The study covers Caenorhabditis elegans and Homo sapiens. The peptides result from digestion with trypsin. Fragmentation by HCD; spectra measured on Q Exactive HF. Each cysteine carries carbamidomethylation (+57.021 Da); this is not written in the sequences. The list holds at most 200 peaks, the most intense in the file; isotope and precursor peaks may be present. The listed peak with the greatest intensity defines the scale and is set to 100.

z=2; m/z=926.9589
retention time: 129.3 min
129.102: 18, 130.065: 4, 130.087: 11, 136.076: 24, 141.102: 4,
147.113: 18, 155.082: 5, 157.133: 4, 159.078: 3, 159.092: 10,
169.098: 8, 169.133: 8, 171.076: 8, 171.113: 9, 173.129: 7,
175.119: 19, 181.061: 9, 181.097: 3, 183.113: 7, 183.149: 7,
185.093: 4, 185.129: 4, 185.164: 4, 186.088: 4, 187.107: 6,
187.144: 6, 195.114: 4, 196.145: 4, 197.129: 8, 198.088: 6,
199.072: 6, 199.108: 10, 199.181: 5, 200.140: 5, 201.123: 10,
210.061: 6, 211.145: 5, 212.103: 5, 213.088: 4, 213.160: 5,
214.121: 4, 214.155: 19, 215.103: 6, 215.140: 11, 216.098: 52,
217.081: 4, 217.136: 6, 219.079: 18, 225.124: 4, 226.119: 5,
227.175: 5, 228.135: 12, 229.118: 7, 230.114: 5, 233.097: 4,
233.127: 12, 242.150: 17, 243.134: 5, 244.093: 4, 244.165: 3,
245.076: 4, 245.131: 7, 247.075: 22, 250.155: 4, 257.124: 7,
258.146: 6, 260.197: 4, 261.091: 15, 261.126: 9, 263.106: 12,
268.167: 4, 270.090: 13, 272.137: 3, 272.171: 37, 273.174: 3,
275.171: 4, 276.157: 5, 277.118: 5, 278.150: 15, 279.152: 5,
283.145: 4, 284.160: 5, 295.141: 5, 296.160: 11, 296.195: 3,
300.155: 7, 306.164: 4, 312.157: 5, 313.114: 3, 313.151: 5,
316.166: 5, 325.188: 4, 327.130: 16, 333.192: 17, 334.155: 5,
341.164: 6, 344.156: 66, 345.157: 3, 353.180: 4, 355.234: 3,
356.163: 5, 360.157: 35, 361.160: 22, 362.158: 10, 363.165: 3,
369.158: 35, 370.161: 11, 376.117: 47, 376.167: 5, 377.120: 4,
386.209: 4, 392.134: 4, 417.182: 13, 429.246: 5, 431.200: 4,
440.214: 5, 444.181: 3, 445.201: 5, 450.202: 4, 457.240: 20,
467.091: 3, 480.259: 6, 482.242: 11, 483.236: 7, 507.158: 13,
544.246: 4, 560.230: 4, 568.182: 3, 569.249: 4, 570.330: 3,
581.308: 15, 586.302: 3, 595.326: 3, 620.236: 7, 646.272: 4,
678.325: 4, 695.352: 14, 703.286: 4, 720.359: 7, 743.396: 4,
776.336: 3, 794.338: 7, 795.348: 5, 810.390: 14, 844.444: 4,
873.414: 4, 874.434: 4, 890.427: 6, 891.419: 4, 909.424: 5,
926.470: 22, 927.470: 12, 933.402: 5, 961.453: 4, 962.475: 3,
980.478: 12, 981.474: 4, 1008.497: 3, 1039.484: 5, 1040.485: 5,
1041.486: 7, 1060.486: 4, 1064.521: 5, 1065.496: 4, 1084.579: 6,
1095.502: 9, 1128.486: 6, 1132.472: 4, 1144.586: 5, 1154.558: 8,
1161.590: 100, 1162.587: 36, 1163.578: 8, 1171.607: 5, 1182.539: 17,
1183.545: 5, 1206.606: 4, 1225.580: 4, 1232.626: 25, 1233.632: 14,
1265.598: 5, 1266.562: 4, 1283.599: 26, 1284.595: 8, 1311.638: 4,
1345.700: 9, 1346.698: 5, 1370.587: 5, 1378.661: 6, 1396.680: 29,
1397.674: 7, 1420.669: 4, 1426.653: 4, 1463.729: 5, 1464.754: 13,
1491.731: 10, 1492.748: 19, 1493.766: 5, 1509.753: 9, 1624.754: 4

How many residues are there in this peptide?
16 amino acid residues.

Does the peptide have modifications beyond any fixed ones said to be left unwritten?
No, none.

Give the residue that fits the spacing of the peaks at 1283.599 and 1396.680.
The peaks are 113.081 apart, matching leucine or isoleucine (L/I) with residue mass 113.084.

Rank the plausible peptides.
SQQILTSDAVDNTFWK (confidence 0.99)

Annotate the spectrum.
344.156: b3; 216.098: b2; 1396.680: y12; 1283.599: y11; 457.240: b4; 1492.748: y13-NH3; 129.102: y1-H2O; 147.113: y1; 1182.539: y10; 333.192: y2; 327.130: b3-NH3; 581.308: y4; 695.352: y5; 980.478: y8; 130.087: y1-NH3; 159.092: imm. W; 1491.731: y13-H2O; 1095.502: y9; 1509.753: y13; 1284.595: y11+i; 1397.674: y12+i; 198.088: b2-H2O; 199.072: b2-NH3; 1378.661: y12-H2O; 480.259: y3; 316.166: a3; 429.246: a4; 440.214: b4-NH3; 1183.545: y10+i; 678.325: y5-NH3; 981.474: y8+i; 1266.562: y11-NH3; 874.434: y15-H2O^2; 345.157: NTF-H2O internal; 962.475: y8-H2O; 363.165: NTF internal; 355.234: QIL internal; 570.330: b5